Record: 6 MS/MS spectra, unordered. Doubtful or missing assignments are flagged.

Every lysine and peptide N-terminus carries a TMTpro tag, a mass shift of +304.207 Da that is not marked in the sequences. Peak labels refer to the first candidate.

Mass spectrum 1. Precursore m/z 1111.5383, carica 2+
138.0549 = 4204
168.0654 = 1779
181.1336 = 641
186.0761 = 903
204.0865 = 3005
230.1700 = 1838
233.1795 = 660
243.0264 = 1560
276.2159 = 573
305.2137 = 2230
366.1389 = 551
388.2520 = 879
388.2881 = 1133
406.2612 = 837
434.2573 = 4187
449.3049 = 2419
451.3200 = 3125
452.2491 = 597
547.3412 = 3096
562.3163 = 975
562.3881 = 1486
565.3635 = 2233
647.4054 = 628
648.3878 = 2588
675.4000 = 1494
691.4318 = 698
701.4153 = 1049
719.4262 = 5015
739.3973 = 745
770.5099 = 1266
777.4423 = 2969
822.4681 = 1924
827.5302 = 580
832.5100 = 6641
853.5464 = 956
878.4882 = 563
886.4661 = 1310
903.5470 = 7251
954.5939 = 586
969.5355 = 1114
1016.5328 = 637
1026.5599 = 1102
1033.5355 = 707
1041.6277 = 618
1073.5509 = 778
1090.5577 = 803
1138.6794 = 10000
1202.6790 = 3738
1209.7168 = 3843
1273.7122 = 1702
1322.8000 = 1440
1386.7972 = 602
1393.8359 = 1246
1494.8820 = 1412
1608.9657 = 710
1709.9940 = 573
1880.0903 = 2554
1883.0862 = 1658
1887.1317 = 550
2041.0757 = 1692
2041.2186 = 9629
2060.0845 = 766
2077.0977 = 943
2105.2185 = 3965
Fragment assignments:
y1	451.3200
y4	777.4423
y2	565.3635
cleaved tag	305.2137
b5-CH4SO	822.4681
b4-CH4SO	675.4000
b5	886.4661
b6-CH4SO	969.5355
b7-CH4SO	1026.5599
b3-CH4SO	562.3163
b7	1090.5577
b4	739.3973
b6	1033.5355
b1	452.2491
y5	878.4882
Peptide call: M(ox)SSLFFGS(ph)STPDNK - 50% / M(ox)SSLFFGSS(ph)TPDNK - 40% / something else - 10%
Same sequence; the site is what is uncertain.

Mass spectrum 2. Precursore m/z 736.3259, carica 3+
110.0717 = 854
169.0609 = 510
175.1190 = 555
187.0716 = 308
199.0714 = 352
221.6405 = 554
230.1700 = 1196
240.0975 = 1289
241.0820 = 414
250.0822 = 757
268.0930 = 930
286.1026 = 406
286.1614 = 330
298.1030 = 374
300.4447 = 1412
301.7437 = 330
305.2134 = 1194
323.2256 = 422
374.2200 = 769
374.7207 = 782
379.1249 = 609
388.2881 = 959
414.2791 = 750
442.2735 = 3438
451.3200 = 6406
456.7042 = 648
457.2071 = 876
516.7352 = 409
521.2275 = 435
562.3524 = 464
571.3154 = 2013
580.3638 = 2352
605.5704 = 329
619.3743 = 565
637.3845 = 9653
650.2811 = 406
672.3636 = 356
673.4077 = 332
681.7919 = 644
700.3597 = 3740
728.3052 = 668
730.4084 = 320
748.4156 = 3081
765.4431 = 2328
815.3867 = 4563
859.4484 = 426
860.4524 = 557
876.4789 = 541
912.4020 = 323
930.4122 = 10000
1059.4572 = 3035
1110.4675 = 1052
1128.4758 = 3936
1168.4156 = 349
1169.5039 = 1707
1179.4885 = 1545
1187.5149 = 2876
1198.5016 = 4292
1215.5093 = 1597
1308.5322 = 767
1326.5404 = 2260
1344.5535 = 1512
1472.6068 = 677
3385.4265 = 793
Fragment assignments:
b5	930.4122
y3	637.3845
y1	451.3200
b4	815.3867
b7-H3PO4	1128.4758
b3	700.3597
b1	442.2735
y4-NH3	748.4156
b6	1059.4572
y2	580.3638
y4	765.4431
b2	571.3154
b8-H3PO4	1215.5093
b9-H3PO4	1344.5535
cleaved tag	305.2134
H immonium	110.0717
y4-H2O++	374.2200
a1	414.2791
b10-H3PO4	1472.6068
b5-H2O++	456.7042
y3-H2O	619.3743
b1++	221.6405
y5-H2O	876.4789
internal GE-H2O	169.0609
y2-H2O	562.3524
b6-H2O++	521.2275
a3	672.3636
b2++	286.1614
b5-H2O	912.4020
internal GE	187.0716
Peptide call: HEEDDES(ph)SEQGEK - 65% / HEEDDESS(ph)EQGEK - 35%
Same sequence; the site is what is uncertain.

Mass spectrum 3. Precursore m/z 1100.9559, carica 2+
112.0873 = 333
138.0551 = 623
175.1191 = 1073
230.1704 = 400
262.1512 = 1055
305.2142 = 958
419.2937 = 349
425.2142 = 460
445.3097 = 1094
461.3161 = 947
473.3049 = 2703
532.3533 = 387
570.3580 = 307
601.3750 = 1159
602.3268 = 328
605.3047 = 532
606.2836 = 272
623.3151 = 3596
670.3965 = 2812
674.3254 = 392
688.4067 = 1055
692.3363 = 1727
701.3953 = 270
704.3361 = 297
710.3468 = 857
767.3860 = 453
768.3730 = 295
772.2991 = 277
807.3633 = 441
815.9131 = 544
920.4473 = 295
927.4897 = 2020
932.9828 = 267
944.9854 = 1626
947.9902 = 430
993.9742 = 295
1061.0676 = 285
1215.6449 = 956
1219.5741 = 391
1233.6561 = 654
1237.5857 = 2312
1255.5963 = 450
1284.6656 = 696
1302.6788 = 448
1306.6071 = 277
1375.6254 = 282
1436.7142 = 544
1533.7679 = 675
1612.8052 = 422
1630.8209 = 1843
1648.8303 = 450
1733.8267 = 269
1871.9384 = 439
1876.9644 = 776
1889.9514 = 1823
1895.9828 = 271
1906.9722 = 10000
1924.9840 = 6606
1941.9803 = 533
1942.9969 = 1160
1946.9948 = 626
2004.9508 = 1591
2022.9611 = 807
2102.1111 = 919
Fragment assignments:
y5	623.3151
y11-H3PO4	1237.5857
y6-H3PO4	692.3363
b3-H3PO4	601.3750
y1	175.1191
y2	262.1512
cleaved tag	305.2142
b1	461.3161
y5-H2O	605.3047
y3	425.2142
y7-H3PO4	807.3633
b2	532.3533
R-NH3 immonium	112.0873
y8-H3PO4	920.4473
b4-H3PO4	768.3730
y6-H2O	772.2991
y5-NH3	606.2836
Peptide call: RAS(ph)S(ph)PGYIDS(ph)PTYSR - 95%

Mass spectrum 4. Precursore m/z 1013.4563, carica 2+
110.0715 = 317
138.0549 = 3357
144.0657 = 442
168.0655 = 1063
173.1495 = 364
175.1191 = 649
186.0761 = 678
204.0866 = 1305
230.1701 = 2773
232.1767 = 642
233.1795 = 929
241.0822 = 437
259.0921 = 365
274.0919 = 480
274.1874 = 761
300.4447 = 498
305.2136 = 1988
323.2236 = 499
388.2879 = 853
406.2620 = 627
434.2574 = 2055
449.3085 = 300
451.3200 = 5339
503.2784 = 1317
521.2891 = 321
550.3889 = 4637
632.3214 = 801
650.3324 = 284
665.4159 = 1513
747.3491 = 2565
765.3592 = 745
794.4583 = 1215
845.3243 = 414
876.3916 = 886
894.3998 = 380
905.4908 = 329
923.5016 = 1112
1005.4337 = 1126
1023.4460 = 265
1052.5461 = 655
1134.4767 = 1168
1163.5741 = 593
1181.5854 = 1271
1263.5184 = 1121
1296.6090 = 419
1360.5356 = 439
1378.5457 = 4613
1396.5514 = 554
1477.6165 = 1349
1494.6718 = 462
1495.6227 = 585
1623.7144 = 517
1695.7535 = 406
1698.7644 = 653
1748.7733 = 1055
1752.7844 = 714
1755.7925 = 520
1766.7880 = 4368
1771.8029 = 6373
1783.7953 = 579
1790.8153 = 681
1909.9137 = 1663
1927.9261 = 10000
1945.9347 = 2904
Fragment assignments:
y1	451.3200
y2	550.3889
b9-H3PO4	1378.5457
b4-H3PO4	747.3491
b1	434.2574
cleaved tag	305.2136
y3	665.4159
b10-H3PO4	1477.6165
b2-H3PO4	503.2784
y7	1181.5854
y4	794.4583
b7-H3PO4	1134.4767
b6-H3PO4	1005.4337
b8-H3PO4	1263.5184
y5	923.5016
b5-H3PO4	876.3916
b3-H3PO4	632.3214
y6	1052.5461
a1	406.2620
y7-H2O	1163.5741
y10-H3PO4	1494.6718
internal EE-H2O	241.0822
y8	1296.6090
b4	845.3243
internal EE	259.0921
y5-H2O	905.4908
Peptide call: ES(ph)EDEEEEDVK - 99%
Peptide ends: one end was not made by the enzyme

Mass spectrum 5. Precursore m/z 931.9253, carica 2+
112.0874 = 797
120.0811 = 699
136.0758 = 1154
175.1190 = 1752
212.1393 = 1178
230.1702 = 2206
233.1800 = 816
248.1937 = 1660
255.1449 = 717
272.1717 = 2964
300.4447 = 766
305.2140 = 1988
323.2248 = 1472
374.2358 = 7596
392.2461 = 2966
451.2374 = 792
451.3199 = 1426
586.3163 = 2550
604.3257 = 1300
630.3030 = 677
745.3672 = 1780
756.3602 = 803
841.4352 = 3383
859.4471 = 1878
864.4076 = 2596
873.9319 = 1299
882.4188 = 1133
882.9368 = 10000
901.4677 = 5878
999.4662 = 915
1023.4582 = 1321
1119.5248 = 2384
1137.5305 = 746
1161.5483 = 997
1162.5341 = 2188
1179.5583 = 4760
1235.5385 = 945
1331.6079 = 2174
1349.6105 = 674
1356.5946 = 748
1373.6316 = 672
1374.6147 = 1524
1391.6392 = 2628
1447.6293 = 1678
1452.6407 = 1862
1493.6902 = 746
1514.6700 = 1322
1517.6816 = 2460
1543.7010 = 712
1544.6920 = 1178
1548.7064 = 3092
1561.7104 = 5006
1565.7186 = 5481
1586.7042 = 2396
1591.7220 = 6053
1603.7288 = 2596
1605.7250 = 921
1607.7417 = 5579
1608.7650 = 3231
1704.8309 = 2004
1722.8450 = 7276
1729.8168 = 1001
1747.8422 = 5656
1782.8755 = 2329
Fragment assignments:
p-H3PO4++	882.9368
y6	901.4677
y8	1179.5583
y2	272.1717
y10	1391.6392
b5-H3PO4	864.4076
b3-H3PO4	586.3163
y8-NH3	1162.5341
cleaved tag	305.2140
y1	175.1190
y10-NH3	1374.6147
Y immonium	136.0758
y8-H2O	1161.5483
y7-NH3	999.4662
R-NH3 immonium	112.0874
y6++	451.2374
b9-H3PO4	1493.6902
y2-NH3	255.1449
F immonium	120.0811
internal FYYR	630.3030
y10-H2O	1373.6316
Peptide call: S(ph)PDYDFYYRPR - 99%
Peptide ends: one end was not made by the enzyme

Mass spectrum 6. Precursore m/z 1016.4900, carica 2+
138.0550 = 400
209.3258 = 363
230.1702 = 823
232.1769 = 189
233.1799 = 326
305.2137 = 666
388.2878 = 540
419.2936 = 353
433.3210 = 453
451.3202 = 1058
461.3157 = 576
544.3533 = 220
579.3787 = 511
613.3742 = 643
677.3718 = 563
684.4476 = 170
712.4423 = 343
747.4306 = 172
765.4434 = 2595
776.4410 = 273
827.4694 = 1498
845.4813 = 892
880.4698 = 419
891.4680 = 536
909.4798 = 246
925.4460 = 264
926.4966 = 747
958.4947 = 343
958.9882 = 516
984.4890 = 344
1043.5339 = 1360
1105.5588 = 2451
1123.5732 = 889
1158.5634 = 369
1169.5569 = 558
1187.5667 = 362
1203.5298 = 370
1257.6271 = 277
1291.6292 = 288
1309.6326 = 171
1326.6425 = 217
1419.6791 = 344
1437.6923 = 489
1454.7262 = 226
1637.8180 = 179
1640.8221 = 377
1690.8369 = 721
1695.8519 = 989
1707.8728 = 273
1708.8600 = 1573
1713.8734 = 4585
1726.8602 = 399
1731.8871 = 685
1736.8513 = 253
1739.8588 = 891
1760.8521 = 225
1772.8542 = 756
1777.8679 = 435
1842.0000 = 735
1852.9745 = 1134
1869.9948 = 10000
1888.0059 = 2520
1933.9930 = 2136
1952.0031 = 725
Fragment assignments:
y4	765.4434
y1	451.3202
b5-CH4SO	845.4813
cleaved tag	305.2137
b1	461.3157
b3-H2O	677.3718
b5-H2O	891.4680
y2	579.3787
a1	433.3210
y5	880.4698
b7-CH4SO	1203.5298
p-CH4SO++	984.4890
b4-H2O	776.4410
b5	909.4798
b2-CH4SO	544.3533
y4-H2O	747.4306
Peptide call: RM(ox)SVDY(ph)N(deam)GEQK - 50% / something else - 50%

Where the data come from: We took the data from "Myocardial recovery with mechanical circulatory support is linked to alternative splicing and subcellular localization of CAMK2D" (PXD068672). Source organism: Homo sapiens. The study looks for molecular signatures of myocardial recovery after left ventricular assist device (LVAD) support in heart failure. Paired pre- and post-LVAD left ventricular samples from responders and non-responders, plus non-failing control hearts, were profiled by TMTpro quantitative proteomics and phosphoproteomics. The protease here was trypsin. The instrument was Q Exactive HF-X. Note that fragments of known charge are reported as if singly charged.